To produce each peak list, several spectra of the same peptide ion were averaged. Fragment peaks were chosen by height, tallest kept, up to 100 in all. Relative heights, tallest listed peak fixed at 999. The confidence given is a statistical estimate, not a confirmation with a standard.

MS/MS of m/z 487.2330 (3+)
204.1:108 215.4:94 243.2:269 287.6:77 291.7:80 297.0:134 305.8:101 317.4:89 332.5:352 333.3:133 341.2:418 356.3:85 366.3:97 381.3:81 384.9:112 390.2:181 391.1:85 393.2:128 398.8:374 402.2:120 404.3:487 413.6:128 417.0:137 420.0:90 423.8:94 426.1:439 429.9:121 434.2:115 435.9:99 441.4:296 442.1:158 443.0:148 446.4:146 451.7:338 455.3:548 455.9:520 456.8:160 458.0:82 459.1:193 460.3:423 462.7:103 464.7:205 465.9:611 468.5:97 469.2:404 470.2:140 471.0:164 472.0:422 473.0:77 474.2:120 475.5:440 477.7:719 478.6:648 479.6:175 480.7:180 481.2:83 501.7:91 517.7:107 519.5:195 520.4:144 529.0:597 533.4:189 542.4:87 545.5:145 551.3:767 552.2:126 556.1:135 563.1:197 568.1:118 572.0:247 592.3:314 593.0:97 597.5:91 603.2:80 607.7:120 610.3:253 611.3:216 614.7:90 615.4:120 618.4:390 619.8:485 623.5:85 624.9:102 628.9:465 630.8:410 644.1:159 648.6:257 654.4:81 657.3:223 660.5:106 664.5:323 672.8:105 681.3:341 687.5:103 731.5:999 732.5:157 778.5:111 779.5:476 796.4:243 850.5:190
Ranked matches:
1) DGNHSVADLM[+15.9949]SLGK (prob. 99%)
Formula: C59H98N18O23S
Monoisotopic mass: 1458.6773 Da
Explained intensity: 32%
Protein: Urease (ure1, O00084)
Species: Schizosaccharomyces pombe
Order taken from the database: D1-S5, S11-L12
Explained peaks:
mz,ion
204.1,y2
305.8,b6^2+
341.2,b7^2+
398.8,b8^2+
404.3,y4
426.1,y8^2+
455.3,b9^2+
475.5,y9^2+
529.0,b10^2+
551.3,y5
552.2,y5 iso1
592.3,b6-H2O
610.3,b6
628.9,b12^2+
657.3,b13^2+
664.5,y6
681.3,b7
779.5,y7
796.4,b8
850.5,y8

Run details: Organism(s): Schizosaccharomyces pombe. Fragmentation used: CID. Low-resolution MS/MS; allow 0.5 m/z on fragment masses.